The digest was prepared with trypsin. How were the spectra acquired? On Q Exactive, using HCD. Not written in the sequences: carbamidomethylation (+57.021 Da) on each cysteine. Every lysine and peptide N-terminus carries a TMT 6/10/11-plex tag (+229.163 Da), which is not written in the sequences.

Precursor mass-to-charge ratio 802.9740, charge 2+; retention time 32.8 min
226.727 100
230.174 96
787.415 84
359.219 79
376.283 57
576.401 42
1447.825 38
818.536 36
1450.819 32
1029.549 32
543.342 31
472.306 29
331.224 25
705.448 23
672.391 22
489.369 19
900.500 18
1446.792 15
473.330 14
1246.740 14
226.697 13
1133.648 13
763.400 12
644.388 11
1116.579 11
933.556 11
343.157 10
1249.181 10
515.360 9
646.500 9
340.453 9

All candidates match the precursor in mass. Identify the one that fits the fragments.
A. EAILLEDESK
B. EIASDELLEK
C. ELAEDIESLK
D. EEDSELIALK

C, namely ELAEDIESLK. Matched b and y ions: 4 for A, 6 for B, 16 for C and 5 for D.

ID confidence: confident
Assigned peaks: cleaved tag (230.174), a1 (331.224), b1 (359.219), y1 (376.283), b2 (472.306), y2 (489.369), b3 (543.342), y3 (576.401), a4 (644.388), b4 (672.391), y4 (705.448), b5 (787.415), y5 (818.536), b6 (900.500), y6 (933.556), b7 (1029.549), b8 (1116.579), y8 (1133.648), y9 (1246.740)